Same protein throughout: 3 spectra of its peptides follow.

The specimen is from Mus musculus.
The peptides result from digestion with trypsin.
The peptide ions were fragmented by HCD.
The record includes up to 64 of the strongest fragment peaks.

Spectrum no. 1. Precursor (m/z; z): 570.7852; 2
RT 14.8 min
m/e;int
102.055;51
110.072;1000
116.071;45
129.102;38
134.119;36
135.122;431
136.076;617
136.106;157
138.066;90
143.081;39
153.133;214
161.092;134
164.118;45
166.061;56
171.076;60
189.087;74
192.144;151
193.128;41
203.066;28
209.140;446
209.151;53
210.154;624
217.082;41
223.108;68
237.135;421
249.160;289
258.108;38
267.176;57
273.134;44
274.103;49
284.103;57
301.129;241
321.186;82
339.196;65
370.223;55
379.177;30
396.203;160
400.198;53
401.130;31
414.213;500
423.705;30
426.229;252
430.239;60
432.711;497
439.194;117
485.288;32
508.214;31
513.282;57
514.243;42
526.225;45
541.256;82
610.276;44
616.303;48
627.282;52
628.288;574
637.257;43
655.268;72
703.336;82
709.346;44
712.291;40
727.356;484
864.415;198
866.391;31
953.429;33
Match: LYHVSDSEGK(+6.02) (0.99)
Ions assigned:
102.055	Imm-E
110.072	Imm-H
135.122	y1-H2O
136.076	Imm-Y
136.106	y1-NH3
153.133	y1
189.087	int(SE-CO)
192.144	y2-H2O
193.128	y2-NH3
203.066	int(SD)
209.140	int(HV-CO)
210.154	y2
217.082	int(SE)
237.135	int(HV)
249.160	a2
273.134	int(YH-CO)
274.103	int(SEG)
301.129	int(YH)
321.186	y3-H2O
339.196	y3
396.203	b3-H2O
400.198	int(YHV)
414.213	b3
423.705	y8-H2O^2+
426.229	y4
432.711	y8^2+
439.194	int(HVSD)
485.288	a4
513.282	b4
514.243	y9^2+
541.256	y5
610.276	y6-H2O
628.288	y6
709.346	y7-H2O
727.356	y7
864.415	y8

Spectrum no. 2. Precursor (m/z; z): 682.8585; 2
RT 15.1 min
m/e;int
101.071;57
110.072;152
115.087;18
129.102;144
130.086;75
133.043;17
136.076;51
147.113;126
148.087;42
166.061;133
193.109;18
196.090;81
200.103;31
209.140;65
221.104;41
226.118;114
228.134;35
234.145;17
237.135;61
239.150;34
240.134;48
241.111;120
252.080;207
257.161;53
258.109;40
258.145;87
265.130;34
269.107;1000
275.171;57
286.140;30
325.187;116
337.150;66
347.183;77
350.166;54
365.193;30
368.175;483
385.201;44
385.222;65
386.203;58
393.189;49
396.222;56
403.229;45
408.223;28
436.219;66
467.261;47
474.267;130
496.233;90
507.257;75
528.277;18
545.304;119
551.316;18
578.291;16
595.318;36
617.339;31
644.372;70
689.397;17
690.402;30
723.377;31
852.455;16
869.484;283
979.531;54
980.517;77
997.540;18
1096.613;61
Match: MHVQPQVAAQQK (0.99)
Ions assigned:
101.071	Imm-Q
110.072	Imm-H
129.102	y1-H2O
130.086	y1-NH3
147.113	y1
200.103	int(AQ)
209.140	int(HV-CO)
226.118	int(QP)
228.134	int(VQ)
237.135	int(HV)
241.111	a2
257.161	y2-H2O
258.145	y2-NH3
269.107	b2
275.171	y2
325.187	int(VQP)
350.166	b3-H2O
365.193	int(HVQ)
368.175	b3
385.222	y3-H2O
386.203	y3-NH3
396.222	int(PQVA)
403.229	y3
467.261	int(PQVAA)
474.267	y4
496.233	b4
528.277	y5-NH3
545.304	y5
595.318	int(PQVAAQ)
617.339	y11^2+
644.372	y6
852.455	y8-NH3
869.484	y8
980.517	y9-NH3
997.540	y9
1096.613	y10

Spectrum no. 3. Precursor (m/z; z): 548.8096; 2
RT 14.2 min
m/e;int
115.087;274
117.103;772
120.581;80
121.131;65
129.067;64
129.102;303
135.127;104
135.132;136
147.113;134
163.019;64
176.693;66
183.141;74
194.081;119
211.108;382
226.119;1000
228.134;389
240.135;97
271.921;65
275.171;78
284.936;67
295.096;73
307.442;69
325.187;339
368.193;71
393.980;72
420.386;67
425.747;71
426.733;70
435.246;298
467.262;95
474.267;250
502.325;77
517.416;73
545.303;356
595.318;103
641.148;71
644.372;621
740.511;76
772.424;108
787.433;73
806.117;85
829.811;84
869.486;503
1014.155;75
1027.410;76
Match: VQPQVAAQQK (0.99)
Ions assigned:
129.102	y1-H2O
147.113	y1
211.108	b2-NH3
226.119	int(QP)
228.134	b2
275.171	y2
325.187	b3
426.733	y8-NH3^2+
435.246	y8^2+
467.262	int(PQVAA)
474.267	y4
545.303	y5
595.318	int(PQVAAQ)
644.372	y6
772.424	y7
869.486	y8

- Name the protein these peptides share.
  Villin-1 (Vil1, Q62468).

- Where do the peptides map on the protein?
  LYHVSDSEGK (255-264), MHVQPQVAAQQK (380-391), VQPQVAAQQK (382-391).

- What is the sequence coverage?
  The peptides include 22 of the 827 residues of the protein (3%).